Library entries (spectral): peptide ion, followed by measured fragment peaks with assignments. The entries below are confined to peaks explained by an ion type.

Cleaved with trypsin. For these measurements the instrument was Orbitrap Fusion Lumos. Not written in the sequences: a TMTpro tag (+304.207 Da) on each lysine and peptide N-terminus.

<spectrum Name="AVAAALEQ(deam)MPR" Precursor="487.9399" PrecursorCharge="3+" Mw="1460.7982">
<mass>175.118 243.133 255.144 272.172 305.213 376.252 403.211 475.320 532.254 546.357 617.394 661.296 688.435 774.381 845.424</mass>
<rel_int>7 6 18 11 6 28 19 27 23 100 50 48 31 17 12</rel_int>
<label>"y1+" "int(LE)" "y2-NH3+" "y2+" "intact tag" "b1+" "y3+" "b2+" "y4+" "b3+" "b4+" "y5+" "b5+" "y6+" "y7+"</label>
</spectrum>
Assignment confidence: 0.99